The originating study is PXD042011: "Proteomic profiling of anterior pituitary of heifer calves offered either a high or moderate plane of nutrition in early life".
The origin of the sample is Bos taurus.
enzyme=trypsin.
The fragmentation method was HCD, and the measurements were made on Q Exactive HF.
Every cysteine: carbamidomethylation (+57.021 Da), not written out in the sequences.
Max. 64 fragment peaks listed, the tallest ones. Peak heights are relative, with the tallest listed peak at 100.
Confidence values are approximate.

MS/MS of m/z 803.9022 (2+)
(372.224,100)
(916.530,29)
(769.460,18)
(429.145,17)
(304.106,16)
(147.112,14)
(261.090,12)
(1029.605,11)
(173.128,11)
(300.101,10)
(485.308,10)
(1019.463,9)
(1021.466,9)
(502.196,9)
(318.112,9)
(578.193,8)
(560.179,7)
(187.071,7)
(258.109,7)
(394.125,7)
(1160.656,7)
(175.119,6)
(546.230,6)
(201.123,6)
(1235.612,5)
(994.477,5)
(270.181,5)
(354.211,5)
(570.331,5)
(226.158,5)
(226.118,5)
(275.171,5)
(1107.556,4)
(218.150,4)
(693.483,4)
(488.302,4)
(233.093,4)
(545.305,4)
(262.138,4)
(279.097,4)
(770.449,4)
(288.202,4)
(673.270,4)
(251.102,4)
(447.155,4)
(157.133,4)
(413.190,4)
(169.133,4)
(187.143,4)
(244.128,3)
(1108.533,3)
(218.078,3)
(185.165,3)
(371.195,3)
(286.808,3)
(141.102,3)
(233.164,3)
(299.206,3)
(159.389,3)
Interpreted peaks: 147.112 (y1) | 187.071 (b2) | 201.123 (y2-NH3) | 218.150 (y2) | 226.118 (internal-PGA) | 261.090 (internal-ME) | 275.171 (y3) | 300.101 (b3-H2O) | 318.112 (b3) | 354.211 (y4-H2O) | 372.224 (y4) | 429.145 (b4-H2O) | 447.155 (b4) | 485.308 (y5) | 560.179 (b5-H2O) | 578.193 (b5) | 673.270 (b6-H2O) | 769.460 (y8) | 916.530 (y9) | 1029.605 (y10) | 1160.656 (y11)
Rank 1: EGMEMIFGQVIPGAK
Probability: 99%
Modified residues: none | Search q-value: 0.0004 | Order not shown by the fragments: E1-G2, G8-V10